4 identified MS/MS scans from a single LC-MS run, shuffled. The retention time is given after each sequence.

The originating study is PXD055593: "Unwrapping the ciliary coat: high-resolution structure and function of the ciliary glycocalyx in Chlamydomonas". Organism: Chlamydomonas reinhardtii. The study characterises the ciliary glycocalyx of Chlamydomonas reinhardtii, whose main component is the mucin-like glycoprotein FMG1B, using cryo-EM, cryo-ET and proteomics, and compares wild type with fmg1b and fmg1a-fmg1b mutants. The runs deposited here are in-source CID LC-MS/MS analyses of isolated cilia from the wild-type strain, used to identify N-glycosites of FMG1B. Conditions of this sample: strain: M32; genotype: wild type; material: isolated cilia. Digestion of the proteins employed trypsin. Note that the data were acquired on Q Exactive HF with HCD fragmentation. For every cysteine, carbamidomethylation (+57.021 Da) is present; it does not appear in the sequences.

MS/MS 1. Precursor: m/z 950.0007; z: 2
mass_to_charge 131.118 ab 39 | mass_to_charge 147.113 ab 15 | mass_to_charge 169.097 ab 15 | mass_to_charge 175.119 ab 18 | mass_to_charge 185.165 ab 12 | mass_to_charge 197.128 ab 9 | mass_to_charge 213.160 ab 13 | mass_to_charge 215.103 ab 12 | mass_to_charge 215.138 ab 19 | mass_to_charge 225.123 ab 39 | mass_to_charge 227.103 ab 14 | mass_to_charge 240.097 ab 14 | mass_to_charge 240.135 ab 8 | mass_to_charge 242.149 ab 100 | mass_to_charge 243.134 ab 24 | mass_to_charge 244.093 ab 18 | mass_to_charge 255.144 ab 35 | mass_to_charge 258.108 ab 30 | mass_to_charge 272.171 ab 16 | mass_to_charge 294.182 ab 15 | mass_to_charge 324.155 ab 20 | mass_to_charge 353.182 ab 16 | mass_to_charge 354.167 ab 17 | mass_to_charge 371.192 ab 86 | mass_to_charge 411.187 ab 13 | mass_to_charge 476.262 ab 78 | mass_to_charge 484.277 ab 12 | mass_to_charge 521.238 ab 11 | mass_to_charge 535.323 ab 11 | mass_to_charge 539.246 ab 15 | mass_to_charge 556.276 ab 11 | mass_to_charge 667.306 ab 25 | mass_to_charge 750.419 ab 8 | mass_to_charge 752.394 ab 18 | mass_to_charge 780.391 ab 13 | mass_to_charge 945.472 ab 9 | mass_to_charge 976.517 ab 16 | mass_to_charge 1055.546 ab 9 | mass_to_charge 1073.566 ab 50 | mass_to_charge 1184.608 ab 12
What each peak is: 147.113 (y1) | 185.165 (internal LV-CO) | 213.160 (internal LV) | 215.103 (internal VD) | 215.138 (internal EL-CO) | 225.123 (b2-NH3) | 227.103 (internal PE) | 240.097 (internal QE-H2O) | 242.149 (b2) | 243.134 (internal EL) | 244.093 (internal DQ) | 258.108 (internal QE) | 294.182 (y2) | 324.155 (internal PPE) | 353.182 (b3-H2O) | 354.167 (b3-NH3) | 371.192 (b3) | 411.187 (internal PPES) | 484.277 (b4) | 535.323 (y4) | 539.246 (internal PPESQ) | 667.306 (internal PPESQQ) | 750.419 (y6) | 976.517 (y8) | 1055.546 (y9-H2O) | 1073.566 (y9) | 1184.608 (y10-NH3)
Sequence: LQELVDQPPESQQLFK
ID confidence: 99%
Competing matches: none found
RT: 115.0 min

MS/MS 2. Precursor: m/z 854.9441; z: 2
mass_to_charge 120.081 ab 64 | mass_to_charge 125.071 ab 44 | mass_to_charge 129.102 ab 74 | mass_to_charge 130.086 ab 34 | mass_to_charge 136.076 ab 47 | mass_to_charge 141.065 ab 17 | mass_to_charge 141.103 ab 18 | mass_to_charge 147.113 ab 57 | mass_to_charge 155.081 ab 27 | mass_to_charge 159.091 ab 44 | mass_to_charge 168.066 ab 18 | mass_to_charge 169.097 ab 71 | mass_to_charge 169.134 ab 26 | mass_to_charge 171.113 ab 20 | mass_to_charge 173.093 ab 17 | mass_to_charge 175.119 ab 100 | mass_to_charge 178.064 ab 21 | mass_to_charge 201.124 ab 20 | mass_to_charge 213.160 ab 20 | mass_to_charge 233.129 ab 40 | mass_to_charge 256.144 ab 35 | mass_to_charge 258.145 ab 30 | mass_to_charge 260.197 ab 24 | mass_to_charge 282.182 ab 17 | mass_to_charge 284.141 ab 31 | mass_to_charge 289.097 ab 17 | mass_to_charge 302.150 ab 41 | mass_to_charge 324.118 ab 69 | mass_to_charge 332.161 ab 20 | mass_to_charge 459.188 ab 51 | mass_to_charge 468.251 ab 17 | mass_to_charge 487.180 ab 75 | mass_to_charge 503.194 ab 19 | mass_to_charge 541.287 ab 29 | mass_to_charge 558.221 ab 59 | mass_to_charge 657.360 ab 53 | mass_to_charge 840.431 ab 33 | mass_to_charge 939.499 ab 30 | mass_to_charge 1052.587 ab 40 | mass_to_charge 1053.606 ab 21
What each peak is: 136.076 (immonium Y) | 175.119 (y1) | 324.118 (b3) | 332.161 (internal PYA) | 459.188 (a4) | 487.180 (b4) | 541.287 (y4) | 558.221 (b5) | 840.431 (y7) | 939.499 (y8) | 1052.587 (y9)
Sequence: [-17.0265]-QDPYAVLVLADQTHR
ID confidence: 99%
Competing matches: none found
RT: 154.0 min

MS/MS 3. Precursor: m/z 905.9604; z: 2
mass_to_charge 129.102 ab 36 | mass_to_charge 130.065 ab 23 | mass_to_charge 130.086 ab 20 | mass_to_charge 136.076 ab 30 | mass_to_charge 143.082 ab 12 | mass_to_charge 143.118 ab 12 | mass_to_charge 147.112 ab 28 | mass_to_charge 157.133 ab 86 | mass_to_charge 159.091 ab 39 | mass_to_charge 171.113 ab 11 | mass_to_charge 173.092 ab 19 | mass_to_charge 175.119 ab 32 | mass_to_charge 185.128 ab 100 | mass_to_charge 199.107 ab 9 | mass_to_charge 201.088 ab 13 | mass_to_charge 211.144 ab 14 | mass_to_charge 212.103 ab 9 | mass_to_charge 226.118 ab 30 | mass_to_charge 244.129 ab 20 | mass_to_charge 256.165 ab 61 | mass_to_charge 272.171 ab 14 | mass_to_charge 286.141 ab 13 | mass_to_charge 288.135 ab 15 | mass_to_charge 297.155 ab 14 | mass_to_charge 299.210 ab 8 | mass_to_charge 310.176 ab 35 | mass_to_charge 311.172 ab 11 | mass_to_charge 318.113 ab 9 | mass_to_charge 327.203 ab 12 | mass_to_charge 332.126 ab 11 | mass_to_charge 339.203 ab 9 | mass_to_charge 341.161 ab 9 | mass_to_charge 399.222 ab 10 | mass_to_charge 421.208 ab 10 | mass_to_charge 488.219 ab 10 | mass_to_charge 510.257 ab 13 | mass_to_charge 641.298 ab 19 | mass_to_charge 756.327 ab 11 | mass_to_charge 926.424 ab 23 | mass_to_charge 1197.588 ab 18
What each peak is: 129.102 (y1-H2O) | 130.086 (y1-NH3) | 136.076 (immonium Y) | 143.082 (internal AA) | 143.118 (internal LG-CO) | 147.112 (y1) | 157.133 (a2) | 159.091 (immonium W) | 171.113 (internal LG) | 173.092 (internal AT) | 185.128 (b2) | 201.088 (internal AE) | 226.118 (internal AAT-H2O) | 244.129 (internal AAT) | 256.165 (b3) | 286.141 (internal GLD) | 288.135 (internal TW) | 299.210 (a4) | 310.176 (y2) | 318.113 (internal DMA) | 327.203 (b4) | 332.126 (internal MAE) | 399.222 (internal LGLD) | 421.208 (y3-H2O) | 510.257 (y4) | 641.298 (y5) | 756.327 (y6) | 926.424 (y8) | 1197.588 (y11)
Sequence: AIAATWSALGLDMAEYK
ID confidence: 99%
Competing matches: none found
RT: 158.2 min

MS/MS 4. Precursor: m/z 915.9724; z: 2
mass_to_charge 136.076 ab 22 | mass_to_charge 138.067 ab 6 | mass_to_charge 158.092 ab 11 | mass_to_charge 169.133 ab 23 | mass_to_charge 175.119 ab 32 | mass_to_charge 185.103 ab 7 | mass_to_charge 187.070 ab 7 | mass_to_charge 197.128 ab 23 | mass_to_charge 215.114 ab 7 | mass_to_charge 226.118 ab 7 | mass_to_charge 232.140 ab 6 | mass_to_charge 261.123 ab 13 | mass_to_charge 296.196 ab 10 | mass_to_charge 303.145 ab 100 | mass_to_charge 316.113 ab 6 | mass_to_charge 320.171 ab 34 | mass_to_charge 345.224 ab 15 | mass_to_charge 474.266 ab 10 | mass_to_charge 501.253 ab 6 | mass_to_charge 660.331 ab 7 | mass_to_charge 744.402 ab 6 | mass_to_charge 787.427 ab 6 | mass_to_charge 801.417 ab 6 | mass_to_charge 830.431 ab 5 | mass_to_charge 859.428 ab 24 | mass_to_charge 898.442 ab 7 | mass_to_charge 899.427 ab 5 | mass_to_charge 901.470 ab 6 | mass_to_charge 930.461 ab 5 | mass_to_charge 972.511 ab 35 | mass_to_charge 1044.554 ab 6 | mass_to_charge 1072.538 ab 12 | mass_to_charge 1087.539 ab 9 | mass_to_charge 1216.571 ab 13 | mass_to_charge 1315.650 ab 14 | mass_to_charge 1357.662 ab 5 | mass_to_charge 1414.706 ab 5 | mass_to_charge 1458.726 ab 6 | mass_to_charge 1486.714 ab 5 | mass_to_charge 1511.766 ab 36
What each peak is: 136.076 (immonium Y) | 158.092 (y1-NH3) | 169.133 (internal PV-CO) | 175.119 (y1) | 187.070 (internal DA) | 197.128 (internal PV) | 215.114 (y2-NH3) | 232.140 (y2) | 296.196 (internal PVV) | 303.145 (b2-NH3) | 316.113 (internal EDA) | 320.171 (b2) | 345.224 (y3) | 474.266 (y4) | 501.253 (b9++) | 660.331 (y6) | 744.402 (b6) | 830.431 (y8) | 859.428 (b7) | 901.470 (y9) | 930.461 (b8) | 972.511 (y10) | 1072.538 (b10) | 1087.539 (y11) | 1216.571 (y12) | 1315.650 (y13) | 1357.662 (b13) | 1414.706 (y14) | 1458.726 (a14) | 1486.714 (b14) | 1511.766 (y15)
Sequence: YRPVVEDAAAVGEELGR
ID confidence: 99%
Competing matches: none found
RT: 105.9 min